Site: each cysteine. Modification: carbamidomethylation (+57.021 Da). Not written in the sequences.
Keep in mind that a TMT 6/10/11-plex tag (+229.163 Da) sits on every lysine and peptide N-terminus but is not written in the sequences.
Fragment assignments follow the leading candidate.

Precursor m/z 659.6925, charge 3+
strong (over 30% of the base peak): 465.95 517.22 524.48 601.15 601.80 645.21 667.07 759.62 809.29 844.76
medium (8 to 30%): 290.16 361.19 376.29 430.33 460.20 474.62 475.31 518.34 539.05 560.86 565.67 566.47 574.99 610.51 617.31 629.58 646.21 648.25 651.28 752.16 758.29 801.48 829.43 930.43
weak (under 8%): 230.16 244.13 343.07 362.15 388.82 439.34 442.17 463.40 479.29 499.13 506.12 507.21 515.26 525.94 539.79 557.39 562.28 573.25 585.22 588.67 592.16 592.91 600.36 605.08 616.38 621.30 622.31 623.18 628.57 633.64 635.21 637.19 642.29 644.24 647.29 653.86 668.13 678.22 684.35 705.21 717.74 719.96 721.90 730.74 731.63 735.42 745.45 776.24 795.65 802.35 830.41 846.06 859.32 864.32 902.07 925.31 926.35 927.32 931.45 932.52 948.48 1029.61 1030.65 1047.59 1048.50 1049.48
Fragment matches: y2 (290.16), y3 (361.19), y3 M+1 (362.15), b2 (430.33), y4 (460.20), y9(2+) (465.95), y5 (517.22), y5 M+1 (518.34), b9(2+) (524.48), b10-18(2+) (565.67), b10(2+) (574.99), y12(2+) (601.15), b11(2+) (610.51), y6 (645.21), y6 M+1 (646.21), b4 (648.25), b12(2+) (667.07), b5 (705.21), y7 (758.29), b14(2+) (759.62), b6 (776.24), b15(2+) (809.29), y8 (829.43), y8 M+1 (830.41), b16(2+) (844.76), y9 or b8-18 (930.43), b8 (948.48), b9 (1047.59)
Peptide call: AEAFGATAVTALQGVADR, 99%
Modifications: only the fixed ones | Elemental formula: C83[13C]4H142N23[15N]O28 | Calculated monoisotopic mass: 1976.0530 Da | Mass error: +1.4 ppm | Intensity explained: 59% | Backbone bonds with an ion: 13 of 17 | Source protein: Uncharacterized protein (PAPYR_1802, A0ABQ8US66) | Species: Paratrimastix pyriformis | Measured neutral mass: 1976.056 Da

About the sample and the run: Material from Paratrimastix pyriformis was analysed. Recorded for this sample: material: cells; tmt channels: differential centrifugation subcellular fractions (LOPIT). Digestion of the proteins employed trypsin. Tandem mass spectra were obtained on Orbitrap Fusion by means of CID fragmentation. Expect fragment mass errors of up to 0.5 m/z.